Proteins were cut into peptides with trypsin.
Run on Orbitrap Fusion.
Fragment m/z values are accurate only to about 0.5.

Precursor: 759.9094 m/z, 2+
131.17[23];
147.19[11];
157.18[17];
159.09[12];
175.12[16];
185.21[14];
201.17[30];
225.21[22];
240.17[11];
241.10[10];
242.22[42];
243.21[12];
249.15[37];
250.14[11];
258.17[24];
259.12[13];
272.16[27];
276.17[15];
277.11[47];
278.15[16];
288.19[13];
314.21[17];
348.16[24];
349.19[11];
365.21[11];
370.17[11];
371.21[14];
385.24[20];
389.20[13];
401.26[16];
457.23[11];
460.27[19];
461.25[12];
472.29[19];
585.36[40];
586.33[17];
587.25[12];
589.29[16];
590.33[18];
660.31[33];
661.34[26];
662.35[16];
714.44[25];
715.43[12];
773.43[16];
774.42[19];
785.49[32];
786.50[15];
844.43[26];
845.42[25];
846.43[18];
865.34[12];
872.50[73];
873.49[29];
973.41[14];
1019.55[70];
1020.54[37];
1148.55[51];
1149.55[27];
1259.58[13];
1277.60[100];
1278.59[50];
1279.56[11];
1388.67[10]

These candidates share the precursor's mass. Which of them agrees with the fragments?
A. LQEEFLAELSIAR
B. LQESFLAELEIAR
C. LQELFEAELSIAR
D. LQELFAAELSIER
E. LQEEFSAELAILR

Option E: LQEEFSAELAILR. Tally of matched b and y ions: 7 for A, 7 for B, 5 for C, 6 for D and 13 for E.

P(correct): 0.99
Peak identities:
| m/z | ion |
|---|---|
| 157.18 | y(1)-H2O |
| 175.12 | y(1) |
| 225.21 | b(2)-NH3 |
| 242.22 | b(2) |
| 288.19 | y(2) |
| 371.21 | b(3) |
| 401.26 | y(3) |
| 472.29 | y(4) |
| 585.36 | y(5) |
| 586.33 | y(5) iso1 |
| 714.44 | y(6) |
| 715.43 | y(6) iso1 |
| 785.49 | y(7) |
| 786.50 | y(7) iso1 |
| 872.50 | y(8) |
| 873.49 | y(8) iso1 |
| 1019.55 | y(9) |
| 1020.54 | y(9) iso1 |
| 1148.55 | y(10) |
| 1149.55 | y(10) iso1 |
| 1277.60 | y(11) |
| 1278.59 | y(11) iso1 |
| 1388.67 | y(12)-NH3 |